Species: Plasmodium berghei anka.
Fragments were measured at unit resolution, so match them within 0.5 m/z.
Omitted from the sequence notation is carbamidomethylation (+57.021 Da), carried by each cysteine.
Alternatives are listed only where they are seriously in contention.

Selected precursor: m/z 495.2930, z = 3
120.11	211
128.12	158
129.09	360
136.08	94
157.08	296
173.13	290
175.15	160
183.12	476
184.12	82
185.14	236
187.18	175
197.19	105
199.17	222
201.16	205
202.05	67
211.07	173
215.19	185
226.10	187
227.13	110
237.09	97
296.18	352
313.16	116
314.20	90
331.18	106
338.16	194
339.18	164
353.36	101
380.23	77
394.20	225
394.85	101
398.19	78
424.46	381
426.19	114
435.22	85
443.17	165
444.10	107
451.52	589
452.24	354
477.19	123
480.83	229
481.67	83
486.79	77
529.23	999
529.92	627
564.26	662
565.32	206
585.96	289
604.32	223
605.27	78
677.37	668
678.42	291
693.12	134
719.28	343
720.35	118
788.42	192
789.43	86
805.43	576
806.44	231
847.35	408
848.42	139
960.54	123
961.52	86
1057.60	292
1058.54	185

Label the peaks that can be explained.
175.15 y1, 331.18 y3, 604.32 y5, 719.28 y6, 847.35 y7, 424.46 y7 2+, 960.54 y8, 480.83 y8 2+, 1057.60 y9, 529.23 y9 2+, 353.36 y9 3+, 585.96 y10 2+, 693.12 y12 2+, 201.16 b2, 313.16 y3-H2O, 426.19 y4-H2O, 183.12 b2-H2O, 296.18 b3-H2O, 173.13 a2, 605.27 y5 isotope, 720.35 y6 isotope, 848.42 y7 isotope, 961.52 y8 isotope, 1058.54 y9 isotope

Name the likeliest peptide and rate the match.
1) VTLLPLKDCIVGR (99%)